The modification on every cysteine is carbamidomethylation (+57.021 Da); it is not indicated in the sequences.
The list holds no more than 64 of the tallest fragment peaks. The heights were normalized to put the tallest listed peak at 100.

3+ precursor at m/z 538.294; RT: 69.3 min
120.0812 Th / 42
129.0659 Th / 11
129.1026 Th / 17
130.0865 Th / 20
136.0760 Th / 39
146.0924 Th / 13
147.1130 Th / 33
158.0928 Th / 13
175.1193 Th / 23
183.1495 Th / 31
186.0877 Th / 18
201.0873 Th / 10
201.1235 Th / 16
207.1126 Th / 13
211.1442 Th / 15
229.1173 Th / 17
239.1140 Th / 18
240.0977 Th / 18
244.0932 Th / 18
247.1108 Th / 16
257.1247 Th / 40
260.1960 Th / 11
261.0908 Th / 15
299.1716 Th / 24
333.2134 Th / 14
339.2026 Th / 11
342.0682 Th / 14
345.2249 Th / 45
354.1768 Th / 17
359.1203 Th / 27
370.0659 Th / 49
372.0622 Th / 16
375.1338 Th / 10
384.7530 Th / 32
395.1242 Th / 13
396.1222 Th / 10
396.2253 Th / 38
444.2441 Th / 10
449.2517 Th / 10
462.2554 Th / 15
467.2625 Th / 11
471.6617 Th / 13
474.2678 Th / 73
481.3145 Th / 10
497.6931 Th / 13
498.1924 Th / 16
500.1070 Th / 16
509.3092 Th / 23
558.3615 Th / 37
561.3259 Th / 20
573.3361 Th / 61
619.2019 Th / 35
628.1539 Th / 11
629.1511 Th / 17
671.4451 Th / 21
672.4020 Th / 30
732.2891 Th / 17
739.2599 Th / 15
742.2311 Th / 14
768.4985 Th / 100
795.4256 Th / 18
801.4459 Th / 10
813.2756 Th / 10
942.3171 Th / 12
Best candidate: MENEDILPLGQILK
Est. probability: 99%
Modifications: none
Monoisotopic mass: 1611.8542 Da
Peptide ends: one end was not made by the enzyme
Stretches of unproven order: M1-E2, E4-D5, G10-I12
Fragment annotation:
mz,ion
147.1130,y1 +K
260.1960,y2 +L
558.3615,y5 +GQI
671.4451,y6 +L
768.4985,y7 +P
384.7530,y7++
261.0908,b2 +ME
375.1338,b3 +N
619.2019,b5 +ED
732.2891,b6 +I
129.1026,y1-H2O
130.0865,y1-NH3
299.1716,int(LGQ)
359.1203,int(NED)
396.2253,int(PLGQ)
509.3092,int(PLGQI)

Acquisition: The digestion used trypsin. MS2 fragmentation method: HCD.